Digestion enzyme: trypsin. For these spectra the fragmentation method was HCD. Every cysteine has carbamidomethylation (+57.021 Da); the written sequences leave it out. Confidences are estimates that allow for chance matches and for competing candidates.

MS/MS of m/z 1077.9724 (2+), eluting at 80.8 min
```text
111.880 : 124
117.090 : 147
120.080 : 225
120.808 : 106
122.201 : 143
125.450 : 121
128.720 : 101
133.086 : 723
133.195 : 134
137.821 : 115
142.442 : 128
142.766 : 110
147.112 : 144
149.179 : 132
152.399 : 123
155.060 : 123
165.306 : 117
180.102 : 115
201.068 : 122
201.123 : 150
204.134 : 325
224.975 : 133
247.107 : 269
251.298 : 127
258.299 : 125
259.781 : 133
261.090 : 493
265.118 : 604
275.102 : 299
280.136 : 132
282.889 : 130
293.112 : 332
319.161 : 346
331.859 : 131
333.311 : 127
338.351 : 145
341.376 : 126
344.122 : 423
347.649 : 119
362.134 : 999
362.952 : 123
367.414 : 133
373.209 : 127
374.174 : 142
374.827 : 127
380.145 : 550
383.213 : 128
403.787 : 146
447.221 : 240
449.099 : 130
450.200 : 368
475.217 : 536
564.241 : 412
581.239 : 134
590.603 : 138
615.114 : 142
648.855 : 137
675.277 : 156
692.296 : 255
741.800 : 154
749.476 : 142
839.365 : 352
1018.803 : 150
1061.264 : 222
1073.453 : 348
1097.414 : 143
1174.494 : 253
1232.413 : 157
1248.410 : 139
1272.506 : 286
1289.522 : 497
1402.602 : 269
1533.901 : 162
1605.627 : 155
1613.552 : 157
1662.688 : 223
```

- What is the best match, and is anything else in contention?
  EYSLMEIDTSFFQNMDGK
Assignment confidence: confident
Lower-ranked matches: -

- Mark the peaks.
  b3-H2O at 362.134 | a2 at 265.118 | b3 at 380.145 | b4-H2O at 475.217 | y11 at 1289.522 | internal-ME at 261.090 | y5 at 564.241 | y4 at 450.200 | y7 at 839.365 | y9 at 1073.453 | y3 at 319.161 | b2 at 293.112 | y2 at 204.134 | b2-H2O at 275.102 | y11-NH3 at 1272.506 | y12 at 1402.602 | y6 at 692.296 | y10 at 1174.494 | imm F at 120.080 | y14 at 1662.688 | y6-NH3 at 675.277 | internal-SL at 201.123 | y1 at 147.112 | internal-LME at 374.174

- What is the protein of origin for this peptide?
  Friend leukemia integration 1 transcription factor (FLI1, Q01543), residues 148 to 165.

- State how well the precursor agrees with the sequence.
  The calculated m/z equals 1077.9716; accordingly, the error equals +0.8 ppm.

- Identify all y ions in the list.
  y1, y2, y3, y4, y5, y6, y7, y9, y10, y11, y12 and y14.